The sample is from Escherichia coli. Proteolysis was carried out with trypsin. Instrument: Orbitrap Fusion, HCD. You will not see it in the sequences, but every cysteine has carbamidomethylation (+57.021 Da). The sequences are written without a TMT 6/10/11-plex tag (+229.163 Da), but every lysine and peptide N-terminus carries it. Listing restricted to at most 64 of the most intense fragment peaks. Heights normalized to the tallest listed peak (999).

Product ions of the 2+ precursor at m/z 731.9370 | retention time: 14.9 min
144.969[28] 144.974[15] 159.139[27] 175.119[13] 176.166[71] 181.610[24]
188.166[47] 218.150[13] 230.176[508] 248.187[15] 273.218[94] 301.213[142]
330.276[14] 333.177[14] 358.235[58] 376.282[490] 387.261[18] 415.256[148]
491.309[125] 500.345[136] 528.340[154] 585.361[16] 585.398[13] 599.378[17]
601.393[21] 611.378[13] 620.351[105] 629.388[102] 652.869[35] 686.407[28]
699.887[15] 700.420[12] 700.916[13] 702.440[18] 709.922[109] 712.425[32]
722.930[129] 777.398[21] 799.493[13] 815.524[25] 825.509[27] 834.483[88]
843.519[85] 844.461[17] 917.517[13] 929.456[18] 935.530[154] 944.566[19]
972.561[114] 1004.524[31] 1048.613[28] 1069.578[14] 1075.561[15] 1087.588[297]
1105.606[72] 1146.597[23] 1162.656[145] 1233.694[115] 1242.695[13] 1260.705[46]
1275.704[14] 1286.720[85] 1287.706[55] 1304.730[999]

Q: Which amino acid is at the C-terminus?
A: K, that is, lysine.

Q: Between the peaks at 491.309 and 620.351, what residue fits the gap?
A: The spacing comes out at 129.042. That corresponds to glutamate (E), residue mass 129.043.

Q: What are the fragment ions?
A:
* 376.282 = y1 +K
* 491.309 = y2 +D
* 620.351 = y3 +E
* 834.483 = y5 +TL
* 935.530 = y6 +T
* 1048.613 = y7 +I
* 1162.656 = y9 +GG
* 301.213 = b1 +A
* 358.235 = b2 +G
* 415.256 = b3 +G
* 528.340 = b4 +I
* 629.388 = b5 +T
* 843.519 = b7 +TL
* 972.561 = b8 +E
* 1087.588 = b9 +D
* 917.517 = y6-18
* 611.378 = b5-18
* 712.425 = b6-18
* 825.509 = b7-18
* 1069.578 = b9-18
* 273.218 = a1
* 387.261 = a3
* 500.345 = a4
* 601.393 = a5
* 815.524 = a7
* 944.566 = a8
* 722.930 = prec-18(2+)

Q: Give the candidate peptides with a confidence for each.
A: AGGITTLEDK (0.99)

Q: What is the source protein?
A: Altronate dehydratase (uxaA, P42604), residues 349 to 358.

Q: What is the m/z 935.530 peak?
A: At m/z 935.530: y6, corresponding to the last 6 residues (TTLEDK), charge 1+.